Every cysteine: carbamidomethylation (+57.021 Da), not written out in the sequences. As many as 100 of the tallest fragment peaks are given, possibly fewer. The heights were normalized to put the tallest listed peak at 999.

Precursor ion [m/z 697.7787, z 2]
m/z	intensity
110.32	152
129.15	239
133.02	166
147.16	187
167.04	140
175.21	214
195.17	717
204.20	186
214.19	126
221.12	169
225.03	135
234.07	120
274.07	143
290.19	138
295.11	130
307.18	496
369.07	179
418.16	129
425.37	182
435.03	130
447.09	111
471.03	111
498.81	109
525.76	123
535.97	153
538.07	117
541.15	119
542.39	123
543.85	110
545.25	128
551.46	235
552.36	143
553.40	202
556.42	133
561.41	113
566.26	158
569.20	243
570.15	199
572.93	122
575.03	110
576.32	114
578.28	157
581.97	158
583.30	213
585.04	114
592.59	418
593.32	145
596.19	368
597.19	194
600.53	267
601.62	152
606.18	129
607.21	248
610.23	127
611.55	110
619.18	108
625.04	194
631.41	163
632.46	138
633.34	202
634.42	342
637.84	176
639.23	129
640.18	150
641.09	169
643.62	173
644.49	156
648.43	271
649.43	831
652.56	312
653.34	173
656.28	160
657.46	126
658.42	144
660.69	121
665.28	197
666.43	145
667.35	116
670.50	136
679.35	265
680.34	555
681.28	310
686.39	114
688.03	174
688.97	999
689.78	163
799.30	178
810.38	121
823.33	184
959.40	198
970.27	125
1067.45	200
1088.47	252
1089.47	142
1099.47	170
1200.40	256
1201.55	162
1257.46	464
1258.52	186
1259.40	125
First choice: HGTECTLCQ[Deamidated]CK (99%)
Modifications: deamidation on Q9; Elemental formula: C53H87N17O21S3; Calculated monoisotopic mass: 1393.5425 Da; Intensity explained: 28%; Backbone bonds with an ion: 9 of 10; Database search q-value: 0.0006; Protein: Protein kinase C-binding protein NELL2 (NELL2, Q99435); Position in protein: 790-800; Organism: Homo sapiens; Observed mass: 1393.543 Da
Fragment ions: 147.16 -> y1; 307.18 -> y2; 596.19 -> y4; 810.38 -> y6; 970.27 -> y7; 1099.47 -> y8; 1200.40 -> y9; 1257.46 -> y10; 195.17 -> b2; 799.30 -> b7; 959.40 -> b8; 1088.47 -> b9; 129.15 -> y1-H2O; 418.16 -> y3-H2O; 167.04 -> a2; 688.97 -> prec-H2O 2+; 1089.47 -> b9 isotope; 1201.55 -> y9 isotope; 1258.52 -> y10 isotope

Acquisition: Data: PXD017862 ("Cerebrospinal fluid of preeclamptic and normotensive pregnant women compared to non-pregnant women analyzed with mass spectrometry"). Sample from Homo sapiens. Experimental condition: material: cerebrospinal fluid; clinical group: non-pregnant. Cleavage enzyme: trypsin. Acquired on Orbitrap Fusion Lumos with HCD. Fragment m/z values are accurate only to about 0.5.